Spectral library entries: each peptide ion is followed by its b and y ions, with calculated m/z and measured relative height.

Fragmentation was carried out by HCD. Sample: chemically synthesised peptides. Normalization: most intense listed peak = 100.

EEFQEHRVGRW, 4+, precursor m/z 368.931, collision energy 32
205.10:9.7% = y1, 270.82:10.7% = y6^3, 337.20:31.8% = y5^2, 405.73:100.0% = y6^2, 418.22:21.9% = y3, 470.25:61.5% = y7^2,
517.29:27.5% = y4, 534.28:97.4% = y8^2

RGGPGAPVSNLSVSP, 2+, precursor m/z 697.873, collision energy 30
116.07:53.5% = y1, 203.10:100.0% = y2, 214.13:2.0% = b2, 271.15:2.9% = b3, 297.16:18.2% = b7^2, 346.70:8.9% = b8^2,
389.20:2.2% = y4, 390.21:3.7% = b9^2, 425.23:3.0% = b5, 447.23:12.7% = b10^2, 496.26:55.4% = b6, 503.78:35.7% = b11^2,
547.29:17.5% = b12^2, 593.32:4.1% = b7, 596.83:4.1% = b13^2, 640.34:12.7% = b14^2, 692.38:38.4% = b8, 779.42:16.2% = b9,
893.46:45.7% = b10, 1006.54:25.2% = b11, 1093.57:24.1% = b12, 1192.64:55.6% = b13, 1279.68:24.3% = b14

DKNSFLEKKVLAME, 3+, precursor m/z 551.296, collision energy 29
148.06:100.0% = y1, 244.13:8.4% = b2, 279.10:20.7% = y2, 350.14:2.3% = y3, 358.17:8.6% = b3, 592.27:7.4% = b5,
595.33:9.0% = b10^2, 604.34:2.9% = y10^2, 647.86:6.1% = y11^2, 651.87:12.2% = b11^2, 687.39:39.8% = b12^2, 690.39:3.2% = y6,
704.88:42.8% = y12^2, 752.91:33.9% = b13^2, 947.52:3.4% = y8

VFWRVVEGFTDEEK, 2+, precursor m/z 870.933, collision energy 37
147.11:58.1% = y1, 247.14:14.4% = b2, 276.16:41.9% = y2, 405.20:19.4% = y3, 520.22:21.1% = y4, 589.32:30.0% = b4,
621.27:16.9% = y5, 688.39:18.0% = b5, 747.86:3.8% = y12^2, 768.34:3.4% = y6, 787.46:29.4% = b6, 825.36:18.3% = y7,
916.50:62.3% = b7, 954.41:10.5% = y8, 973.53:44.1% = b8, 1120.59:29.9% = b9, 1152.54:3.7% = y10, 1221.64:11.9% = b10,
1336.67:100.0% = b11, 1465.71:26.1% = b12, 1594.75:10.7% = b13